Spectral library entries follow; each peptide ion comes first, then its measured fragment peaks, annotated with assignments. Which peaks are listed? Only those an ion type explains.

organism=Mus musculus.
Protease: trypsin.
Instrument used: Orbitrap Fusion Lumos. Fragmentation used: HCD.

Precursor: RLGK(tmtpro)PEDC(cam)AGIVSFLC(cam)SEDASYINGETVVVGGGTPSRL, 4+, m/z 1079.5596
(120.081,9.9) [imm(F)], (136.076,39.3) [imm(Y)], (172.072,6.3) [internal-NG], (187.070,6.7) [internal-DA], (228.135,6.0) [y4-NH3(2+)], (274.122,9.0) [internal-LC(cam)], (301.114,6.6) [internal-NGE], (332.109,7.7) [internal-SED],
(455.261,13.1) [y4-NH3], (472.289,41.8) [y4], (492.140,12.1) [internal-C(cam)SED], (550.825,12.6) [b7(2+)], (630.364,8.0) [y6], (687.381,10.3) [y7], (694.866,30.1) [b10(2+)], (727.386,7.9) [y8-NH3],
(744.401,100.0) [y8], (751.411,55.8) [b11(2+)], (759.519,9.1) [b4], (800.944,55.1) [b12(2+)], (835.452,19.0) [b13-H2O(2+)], (835.958,31.1) [b13-NH3(2+)], (843.470,69.2) [y9], (908.989,20.2) [b14-H2O(2+)],
(909.490,30.0) [b14-NH3(2+)], (917.998,38.9) [b14(2+)], (942.537,54.0) [y10], (974.536,51.1) [b15(2+)], (1054.557,9.4) [b16(2+)], (1055.054,19.3) [b16(2+) M+1], (1142.659,29.9) [y12], (1220.105,12.9) [b19(2+)],
(1220.606,34.3) [b19(2+) M+1], (1255.626,9.0) [b20(2+)], (1256.117,21.0) [b20(2+) M+1], (1290.637,16.2) [b21-NH3(2+)], (1299.152,11.5) [b21(2+)], (1328.717,19.9) [y14], (1372.156,9.3) [b22-NH3(2+)], (1442.754,22.6) [y15],
(1501.810,9.5) [b11], (1555.843,13.5) [y16]
Probability correct: 90%